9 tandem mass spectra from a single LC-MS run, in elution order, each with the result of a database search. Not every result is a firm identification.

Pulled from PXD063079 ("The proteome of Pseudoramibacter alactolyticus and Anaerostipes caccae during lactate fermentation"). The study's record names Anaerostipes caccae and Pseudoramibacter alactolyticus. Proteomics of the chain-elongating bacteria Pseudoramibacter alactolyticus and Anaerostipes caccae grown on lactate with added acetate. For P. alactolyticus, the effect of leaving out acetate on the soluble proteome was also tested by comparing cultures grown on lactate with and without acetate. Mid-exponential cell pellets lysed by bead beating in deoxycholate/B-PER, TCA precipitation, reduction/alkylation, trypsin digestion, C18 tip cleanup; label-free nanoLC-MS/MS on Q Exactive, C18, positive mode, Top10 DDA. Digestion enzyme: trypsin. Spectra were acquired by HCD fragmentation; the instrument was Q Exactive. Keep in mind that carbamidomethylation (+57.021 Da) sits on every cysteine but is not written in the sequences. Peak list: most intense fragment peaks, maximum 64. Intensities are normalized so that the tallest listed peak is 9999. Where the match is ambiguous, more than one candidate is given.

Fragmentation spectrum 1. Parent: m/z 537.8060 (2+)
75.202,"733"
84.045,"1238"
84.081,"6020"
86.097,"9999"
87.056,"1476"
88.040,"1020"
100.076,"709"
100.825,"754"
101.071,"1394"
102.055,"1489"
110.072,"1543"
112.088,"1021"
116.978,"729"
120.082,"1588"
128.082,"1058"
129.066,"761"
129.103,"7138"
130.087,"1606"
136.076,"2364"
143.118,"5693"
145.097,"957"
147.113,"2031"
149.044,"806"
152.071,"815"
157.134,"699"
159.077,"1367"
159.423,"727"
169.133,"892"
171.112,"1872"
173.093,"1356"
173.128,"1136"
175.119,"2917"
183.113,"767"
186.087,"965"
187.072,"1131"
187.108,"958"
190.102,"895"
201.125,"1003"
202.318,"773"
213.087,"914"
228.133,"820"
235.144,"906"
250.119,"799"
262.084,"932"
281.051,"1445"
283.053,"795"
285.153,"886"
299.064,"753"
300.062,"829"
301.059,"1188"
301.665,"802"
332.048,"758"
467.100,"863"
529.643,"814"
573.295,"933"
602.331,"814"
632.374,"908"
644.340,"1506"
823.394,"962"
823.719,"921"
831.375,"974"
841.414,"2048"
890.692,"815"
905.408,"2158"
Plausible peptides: none found

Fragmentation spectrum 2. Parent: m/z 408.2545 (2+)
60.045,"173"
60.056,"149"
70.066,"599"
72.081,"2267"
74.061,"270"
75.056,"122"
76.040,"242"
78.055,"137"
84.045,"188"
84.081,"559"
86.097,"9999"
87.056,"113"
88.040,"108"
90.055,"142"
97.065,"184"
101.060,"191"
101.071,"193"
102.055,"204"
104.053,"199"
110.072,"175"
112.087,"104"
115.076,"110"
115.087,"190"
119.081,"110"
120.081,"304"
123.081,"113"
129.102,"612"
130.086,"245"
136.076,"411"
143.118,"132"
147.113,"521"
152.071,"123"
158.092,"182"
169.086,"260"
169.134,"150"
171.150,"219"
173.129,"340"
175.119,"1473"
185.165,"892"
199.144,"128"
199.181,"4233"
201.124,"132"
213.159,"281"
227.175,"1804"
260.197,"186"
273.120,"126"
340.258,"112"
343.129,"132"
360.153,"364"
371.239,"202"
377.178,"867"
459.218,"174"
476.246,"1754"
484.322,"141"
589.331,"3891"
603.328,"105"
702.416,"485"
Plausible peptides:
  LLLVSDR, strong, 85%
Interpreted peaks: y1 = 175.119 | y3 = 377.178 | y4 = 476.246 | y5 = 589.331 | y6 = 702.416 | b2 = 227.175 | b3 = 340.258 | y1-NH3 = 158.092 | y2-NH3 = 273.120 | y3-NH3 = 360.153 | y4-NH3 = 459.218 | a2 = 199.181 | int LV-CO = 185.165 | int LV = 213.159 | imm. S = 60.045 | imm. V = 72.081 | imm. L/I = 86.097 | imm. D = 88.040 | imm. R-NH3 = 112.087

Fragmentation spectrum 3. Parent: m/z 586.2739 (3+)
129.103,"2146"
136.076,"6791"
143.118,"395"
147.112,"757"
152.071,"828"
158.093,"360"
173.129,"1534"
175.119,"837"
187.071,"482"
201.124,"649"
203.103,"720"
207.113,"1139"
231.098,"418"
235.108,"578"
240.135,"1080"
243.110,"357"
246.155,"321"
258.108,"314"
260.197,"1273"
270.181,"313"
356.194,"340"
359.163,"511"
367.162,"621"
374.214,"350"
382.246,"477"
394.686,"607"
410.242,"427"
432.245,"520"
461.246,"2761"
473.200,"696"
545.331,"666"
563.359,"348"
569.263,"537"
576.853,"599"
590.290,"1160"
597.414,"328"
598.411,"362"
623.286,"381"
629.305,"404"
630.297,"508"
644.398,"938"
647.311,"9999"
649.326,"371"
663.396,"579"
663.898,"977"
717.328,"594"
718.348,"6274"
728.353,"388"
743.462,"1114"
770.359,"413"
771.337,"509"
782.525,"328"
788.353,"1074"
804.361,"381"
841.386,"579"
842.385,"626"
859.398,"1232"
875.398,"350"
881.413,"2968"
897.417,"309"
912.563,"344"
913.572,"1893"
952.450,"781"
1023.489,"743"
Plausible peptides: unknown

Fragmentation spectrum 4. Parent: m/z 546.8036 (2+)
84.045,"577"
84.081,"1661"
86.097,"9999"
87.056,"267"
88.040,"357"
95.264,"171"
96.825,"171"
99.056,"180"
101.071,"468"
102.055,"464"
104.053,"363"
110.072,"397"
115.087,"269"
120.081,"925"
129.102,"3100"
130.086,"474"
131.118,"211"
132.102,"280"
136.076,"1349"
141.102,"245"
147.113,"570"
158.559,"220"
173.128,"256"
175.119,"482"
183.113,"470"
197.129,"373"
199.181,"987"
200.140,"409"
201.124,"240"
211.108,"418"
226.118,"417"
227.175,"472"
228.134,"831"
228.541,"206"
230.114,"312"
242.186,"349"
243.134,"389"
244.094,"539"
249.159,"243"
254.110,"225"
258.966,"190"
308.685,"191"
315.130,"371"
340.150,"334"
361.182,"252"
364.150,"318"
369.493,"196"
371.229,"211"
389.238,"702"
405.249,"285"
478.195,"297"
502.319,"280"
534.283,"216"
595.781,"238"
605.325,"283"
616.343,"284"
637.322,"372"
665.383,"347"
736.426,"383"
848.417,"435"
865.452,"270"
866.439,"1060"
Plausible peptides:
  INEAYLKEL, strong, 90%
Interpreted peaks: y1 = 132.102 | y3 = 389.238 | y4 = 502.319 | y5 = 665.383 | y6 = 736.426 | y7 = 865.452 | b2 = 228.134 | y2-H2O = 243.134 | y3-H2O = 371.229 | b2-NH3 = 211.108 | b3-NH3 = 340.150 | a2 = 200.140 | int LK = 242.186 | int NE = 244.094 | int NEA = 315.130 | int EAY = 364.150 | int YLK = 405.249 | int NEAY = 478.195 | imm. E-H2O = 84.045 | imm. K-NH3 = 84.081 | imm. L/I = 86.097 | imm. N = 87.056 | imm. E = 102.055 | imm. Y = 136.076

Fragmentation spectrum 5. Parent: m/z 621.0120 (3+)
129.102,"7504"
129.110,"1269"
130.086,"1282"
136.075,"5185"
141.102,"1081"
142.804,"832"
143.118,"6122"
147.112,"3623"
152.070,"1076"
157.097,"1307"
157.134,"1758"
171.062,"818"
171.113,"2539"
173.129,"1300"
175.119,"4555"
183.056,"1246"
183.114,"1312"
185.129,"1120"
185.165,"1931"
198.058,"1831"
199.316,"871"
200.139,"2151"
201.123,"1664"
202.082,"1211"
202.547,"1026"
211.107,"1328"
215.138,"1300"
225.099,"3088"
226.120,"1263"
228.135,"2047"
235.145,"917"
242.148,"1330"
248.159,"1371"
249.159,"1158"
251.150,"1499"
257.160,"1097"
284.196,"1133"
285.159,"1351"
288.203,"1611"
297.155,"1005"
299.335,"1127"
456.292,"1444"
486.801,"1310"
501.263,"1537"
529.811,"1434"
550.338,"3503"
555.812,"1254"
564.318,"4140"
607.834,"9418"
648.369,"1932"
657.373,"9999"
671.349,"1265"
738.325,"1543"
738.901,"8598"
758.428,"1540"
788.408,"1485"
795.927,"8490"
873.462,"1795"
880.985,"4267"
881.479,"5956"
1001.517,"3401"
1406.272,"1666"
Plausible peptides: not identified

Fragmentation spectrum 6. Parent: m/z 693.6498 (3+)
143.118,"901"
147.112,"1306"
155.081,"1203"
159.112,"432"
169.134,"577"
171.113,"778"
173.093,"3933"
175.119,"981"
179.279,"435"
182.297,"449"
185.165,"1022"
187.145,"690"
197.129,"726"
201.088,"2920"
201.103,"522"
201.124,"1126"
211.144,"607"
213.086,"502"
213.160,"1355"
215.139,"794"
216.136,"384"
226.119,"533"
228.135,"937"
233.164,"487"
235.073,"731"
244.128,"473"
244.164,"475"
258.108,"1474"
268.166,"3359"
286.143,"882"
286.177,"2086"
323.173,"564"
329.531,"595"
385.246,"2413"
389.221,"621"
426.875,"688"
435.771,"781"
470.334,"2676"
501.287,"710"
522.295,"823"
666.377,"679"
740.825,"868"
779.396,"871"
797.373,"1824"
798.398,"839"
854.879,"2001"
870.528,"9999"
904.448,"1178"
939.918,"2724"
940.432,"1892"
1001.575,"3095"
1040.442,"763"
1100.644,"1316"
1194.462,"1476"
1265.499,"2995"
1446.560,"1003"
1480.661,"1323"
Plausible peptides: no reliable match

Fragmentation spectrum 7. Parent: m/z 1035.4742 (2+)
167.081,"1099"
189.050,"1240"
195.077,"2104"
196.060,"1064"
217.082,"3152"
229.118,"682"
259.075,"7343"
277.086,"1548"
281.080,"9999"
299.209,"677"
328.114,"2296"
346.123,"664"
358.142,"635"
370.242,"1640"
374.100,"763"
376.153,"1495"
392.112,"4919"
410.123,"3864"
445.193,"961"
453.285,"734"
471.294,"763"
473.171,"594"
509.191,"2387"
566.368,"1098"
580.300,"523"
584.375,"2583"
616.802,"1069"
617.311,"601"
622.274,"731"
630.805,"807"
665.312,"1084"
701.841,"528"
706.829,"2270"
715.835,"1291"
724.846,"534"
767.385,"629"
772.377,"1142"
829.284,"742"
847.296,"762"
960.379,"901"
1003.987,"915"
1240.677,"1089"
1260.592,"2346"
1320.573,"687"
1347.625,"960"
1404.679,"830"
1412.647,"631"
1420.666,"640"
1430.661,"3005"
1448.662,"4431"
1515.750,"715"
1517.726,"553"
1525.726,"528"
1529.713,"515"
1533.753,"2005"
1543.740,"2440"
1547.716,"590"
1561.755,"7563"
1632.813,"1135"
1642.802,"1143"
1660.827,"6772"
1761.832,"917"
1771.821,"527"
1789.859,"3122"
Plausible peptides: no reliable match

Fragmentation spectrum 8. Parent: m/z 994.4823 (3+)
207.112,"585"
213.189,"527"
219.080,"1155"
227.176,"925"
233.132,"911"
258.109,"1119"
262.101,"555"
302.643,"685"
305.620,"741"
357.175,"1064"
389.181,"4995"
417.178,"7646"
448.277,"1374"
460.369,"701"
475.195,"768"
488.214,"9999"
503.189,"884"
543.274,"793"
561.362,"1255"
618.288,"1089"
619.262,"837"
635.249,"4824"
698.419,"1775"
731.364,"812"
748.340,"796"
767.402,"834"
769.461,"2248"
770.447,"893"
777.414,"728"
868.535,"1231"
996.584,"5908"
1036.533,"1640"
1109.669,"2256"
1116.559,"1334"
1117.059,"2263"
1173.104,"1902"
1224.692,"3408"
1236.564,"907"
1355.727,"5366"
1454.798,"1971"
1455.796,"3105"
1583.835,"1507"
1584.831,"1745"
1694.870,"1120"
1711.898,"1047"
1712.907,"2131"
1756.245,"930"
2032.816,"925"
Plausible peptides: not identified

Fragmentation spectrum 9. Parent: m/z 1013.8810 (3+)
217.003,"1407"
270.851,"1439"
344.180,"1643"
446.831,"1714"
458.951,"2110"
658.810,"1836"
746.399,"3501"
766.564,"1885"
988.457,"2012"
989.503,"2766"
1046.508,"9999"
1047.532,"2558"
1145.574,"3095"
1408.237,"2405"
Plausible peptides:
  TLEAADTVLREGIADIILVGNEEEILSR, weak, 60%
Interpreted peaks: y6 = 746.399 | y9 = 1046.508 | y10 = 1145.574 | b3 = 344.180